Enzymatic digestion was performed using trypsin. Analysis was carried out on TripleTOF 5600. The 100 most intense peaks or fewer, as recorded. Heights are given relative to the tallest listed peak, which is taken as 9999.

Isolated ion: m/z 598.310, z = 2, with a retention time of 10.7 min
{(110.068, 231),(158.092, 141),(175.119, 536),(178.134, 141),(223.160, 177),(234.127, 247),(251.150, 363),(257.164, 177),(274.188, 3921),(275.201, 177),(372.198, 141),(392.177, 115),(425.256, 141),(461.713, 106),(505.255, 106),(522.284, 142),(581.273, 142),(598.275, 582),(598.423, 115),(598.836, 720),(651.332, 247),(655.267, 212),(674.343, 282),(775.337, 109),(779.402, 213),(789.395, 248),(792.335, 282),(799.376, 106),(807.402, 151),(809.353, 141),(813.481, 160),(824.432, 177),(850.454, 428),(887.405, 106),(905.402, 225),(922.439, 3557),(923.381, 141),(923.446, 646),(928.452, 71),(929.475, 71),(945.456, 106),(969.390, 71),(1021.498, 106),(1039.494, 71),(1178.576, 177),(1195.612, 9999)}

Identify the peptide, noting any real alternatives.
LHRDEGVDVR
How sure: almost certain
Not ruled out: n/a

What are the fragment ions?
y1 175.119 | y2 274.188 | y6 674.343 | y8 945.456 | b2 251.150 | b4 522.284 | b5 651.332 | b7 807.402 | b8 922.439 | b9 1021.498 | y1-NH3 158.092 | y2-NH3 257.164 | y8-NH3 928.452 | b4-NH3 505.255 | b7-H2O 789.395 | b8-NH3 905.402 | prec 1195.612 | b8 isotope 923.446

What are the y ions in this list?
y1, y2, y6 and y8.

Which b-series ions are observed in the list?
b2, b4, b5, b7, b8 and b9.

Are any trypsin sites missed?
Total missed: 1 (after R3).